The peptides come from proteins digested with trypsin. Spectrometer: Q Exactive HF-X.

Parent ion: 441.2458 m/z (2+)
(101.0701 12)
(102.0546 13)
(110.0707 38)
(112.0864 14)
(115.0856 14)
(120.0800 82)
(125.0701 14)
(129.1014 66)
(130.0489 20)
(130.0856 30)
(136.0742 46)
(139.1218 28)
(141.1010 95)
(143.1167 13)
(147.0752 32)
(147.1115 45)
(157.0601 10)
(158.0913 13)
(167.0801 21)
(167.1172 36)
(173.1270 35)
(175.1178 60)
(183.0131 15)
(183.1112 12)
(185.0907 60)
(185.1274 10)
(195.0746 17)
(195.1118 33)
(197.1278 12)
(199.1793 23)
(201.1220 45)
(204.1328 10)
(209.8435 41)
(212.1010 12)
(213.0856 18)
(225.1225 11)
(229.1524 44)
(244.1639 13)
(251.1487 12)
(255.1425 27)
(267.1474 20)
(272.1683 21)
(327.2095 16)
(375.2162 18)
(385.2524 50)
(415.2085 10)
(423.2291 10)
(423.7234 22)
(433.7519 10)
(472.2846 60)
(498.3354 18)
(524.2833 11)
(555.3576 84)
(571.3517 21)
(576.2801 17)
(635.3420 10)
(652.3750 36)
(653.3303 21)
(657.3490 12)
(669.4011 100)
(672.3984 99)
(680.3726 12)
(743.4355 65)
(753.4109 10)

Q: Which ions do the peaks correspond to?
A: y2 +PL at 229.15, y3 +R at 385.25, y4 +I at 498.34, y5 +G at 555.36, y6 +N at 669.40, b2 +DP at 213.09, b6 at 653.33, y6-NH3 at 652.38, y7-NH3++ at 375.22, b2-H2O at 195.07, a2 at 185.09, GIR internal at 327.21, immonium R-NH3 at 112.09

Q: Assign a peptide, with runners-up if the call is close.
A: DPNGIRPL, probability 0.98

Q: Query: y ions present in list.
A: y2, y3, y4, y5 and y6.

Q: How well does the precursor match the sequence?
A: Taking 441.2456 as the calculated m/z, the error equals +0.4 ppm.

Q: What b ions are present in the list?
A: b2 and b6.

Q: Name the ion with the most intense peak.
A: The ion y6 gives the peak at m/z 669.4011; it corresponds to the last 6 residues (NGIRPL), charge 1+.